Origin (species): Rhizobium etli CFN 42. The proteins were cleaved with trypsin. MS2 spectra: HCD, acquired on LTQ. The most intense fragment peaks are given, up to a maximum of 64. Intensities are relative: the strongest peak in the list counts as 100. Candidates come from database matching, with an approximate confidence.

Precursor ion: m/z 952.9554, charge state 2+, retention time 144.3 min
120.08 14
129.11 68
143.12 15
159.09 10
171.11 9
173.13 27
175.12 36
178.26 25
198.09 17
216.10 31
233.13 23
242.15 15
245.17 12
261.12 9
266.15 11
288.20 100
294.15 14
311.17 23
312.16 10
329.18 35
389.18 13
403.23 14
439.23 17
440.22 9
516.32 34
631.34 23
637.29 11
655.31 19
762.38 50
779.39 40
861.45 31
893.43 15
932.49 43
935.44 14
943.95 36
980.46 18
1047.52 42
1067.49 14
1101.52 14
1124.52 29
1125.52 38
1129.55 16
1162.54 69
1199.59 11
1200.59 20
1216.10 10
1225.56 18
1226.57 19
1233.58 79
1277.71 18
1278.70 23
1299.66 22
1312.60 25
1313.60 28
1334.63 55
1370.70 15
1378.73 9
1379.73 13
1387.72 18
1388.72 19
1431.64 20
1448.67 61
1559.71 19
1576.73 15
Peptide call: QSLQNTADDAVMDLDLR, probability 99%
Modified residues: none; Calculated mass: 1903.8946 Da; Precursor error: +0.9 ppm; Backbone bonds with an ion: 15 of 16; Taxon: Rhizobium etli
Peak identities: 175.12 y1, 288.20 y2, 403.23 y3, 516.32 y4, 631.34 y5, 762.38 y6, 861.45 y7, 932.49 y8, 1047.52 y9, 1162.54 y10, 1233.58 y11, 1334.63 y12, 1448.67 y13, 1576.73 y14, 216.10 b2, 329.18 b3, 1431.64 y13-NH3, 1559.71 y14-NH3, 198.09 b2-H2O, 311.17 b3-H2O, 312.16 b3-NH3, 439.23 b4-H2O, 440.22 b4-NH3, 655.31 b6-NH3, 1125.52 b11-H2O, 943.95 precursor-H2O 2+, 143.12 int. AV-CO, 171.11 int. AV, 242.15 int. LQ